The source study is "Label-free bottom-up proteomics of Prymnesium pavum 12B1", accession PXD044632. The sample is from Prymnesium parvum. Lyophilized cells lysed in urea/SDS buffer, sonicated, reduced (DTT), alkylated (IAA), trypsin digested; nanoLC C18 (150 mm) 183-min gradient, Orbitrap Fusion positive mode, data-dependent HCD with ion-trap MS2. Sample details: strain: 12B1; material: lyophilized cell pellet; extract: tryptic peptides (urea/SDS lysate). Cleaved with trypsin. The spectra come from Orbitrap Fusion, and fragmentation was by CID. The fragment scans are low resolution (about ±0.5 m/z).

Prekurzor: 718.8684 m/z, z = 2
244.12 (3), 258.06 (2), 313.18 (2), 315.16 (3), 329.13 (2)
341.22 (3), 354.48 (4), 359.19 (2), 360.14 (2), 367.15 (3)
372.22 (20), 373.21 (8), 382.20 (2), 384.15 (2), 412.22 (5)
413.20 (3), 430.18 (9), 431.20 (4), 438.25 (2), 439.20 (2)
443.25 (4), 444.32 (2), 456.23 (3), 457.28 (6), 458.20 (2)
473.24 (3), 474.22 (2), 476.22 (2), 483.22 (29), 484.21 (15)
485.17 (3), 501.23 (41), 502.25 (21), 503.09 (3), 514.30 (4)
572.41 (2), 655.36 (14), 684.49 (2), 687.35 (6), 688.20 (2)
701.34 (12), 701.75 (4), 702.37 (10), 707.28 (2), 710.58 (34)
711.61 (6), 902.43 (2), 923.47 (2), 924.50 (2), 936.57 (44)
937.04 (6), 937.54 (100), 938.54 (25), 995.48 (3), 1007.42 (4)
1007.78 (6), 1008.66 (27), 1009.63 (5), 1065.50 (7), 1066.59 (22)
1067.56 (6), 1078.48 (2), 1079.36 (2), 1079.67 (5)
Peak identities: y4 372.22 | y5 +A 443.25 | y6 +A 514.30 | y10 936.57 | b4 359.19 | b5 +A 430.18 | b6 +A 501.23 | b10 923.47 | b12 +AA 1065.50 | b4-H2O 341.22 | b5-H2O 412.22 | b6-H2O 483.22 | a6 473.24
Call: AGETAAPEPVAAPAGK (firm)
Molecular formula: C62H101N17O22
Theoretical neutral mass: 1435.7307 Da
Cleavages seen: 6 of 15
Source protein: Large ribosomal subunit protein uL6 alpha-beta domain-containing protein (AB1Y20_015995, A0AB34JYA5)
Species: Prymnesium parvum
Precursor neutral mass: 1435.722 Da